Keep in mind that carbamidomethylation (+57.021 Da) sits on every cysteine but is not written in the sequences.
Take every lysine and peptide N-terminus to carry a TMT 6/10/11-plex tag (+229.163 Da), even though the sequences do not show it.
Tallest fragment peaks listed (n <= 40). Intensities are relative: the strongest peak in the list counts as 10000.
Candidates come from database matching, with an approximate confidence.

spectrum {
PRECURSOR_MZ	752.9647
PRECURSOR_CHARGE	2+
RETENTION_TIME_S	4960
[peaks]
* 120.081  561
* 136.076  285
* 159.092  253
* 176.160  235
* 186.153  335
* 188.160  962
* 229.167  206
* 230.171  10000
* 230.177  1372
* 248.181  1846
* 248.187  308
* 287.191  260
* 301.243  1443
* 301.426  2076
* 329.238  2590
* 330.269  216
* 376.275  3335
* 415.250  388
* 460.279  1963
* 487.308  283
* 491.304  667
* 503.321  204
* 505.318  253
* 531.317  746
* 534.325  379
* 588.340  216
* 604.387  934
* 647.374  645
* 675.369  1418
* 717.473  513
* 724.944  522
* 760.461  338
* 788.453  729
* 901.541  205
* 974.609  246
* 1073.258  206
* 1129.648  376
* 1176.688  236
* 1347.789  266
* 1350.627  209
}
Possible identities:
* VMAGSLLLDK 99%
Modified residues: only the fixed ones
Monoisotopic mass: 1503.9100 Da
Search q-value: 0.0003
From protein: Cytoplasmic FMR1-interacting protein 1 (Cyfip1, Q7TMB8)
Observed mass: 1503.915 Da
What each peak is:
376.275 y1
491.304 y2
604.387 y3
717.473 y4
974.609 y7
1176.688 y9
329.238 b1
460.279 b2
531.317 b3
588.340 b4
675.369 b5
788.453 b6
901.541 b7
1129.648 b9
301.243 a1
503.321 a3
647.374 a5
760.461 a6
230.171 tag ion

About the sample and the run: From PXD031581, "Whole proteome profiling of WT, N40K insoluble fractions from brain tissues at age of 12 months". Material from Mus musculus was analysed. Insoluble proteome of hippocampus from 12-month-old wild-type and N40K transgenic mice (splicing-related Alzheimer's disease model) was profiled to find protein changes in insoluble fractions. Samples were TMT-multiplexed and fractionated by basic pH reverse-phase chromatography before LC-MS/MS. The digest was prepared with trypsin. MS instrument: Q Exactive HF | fragmentation: HCD.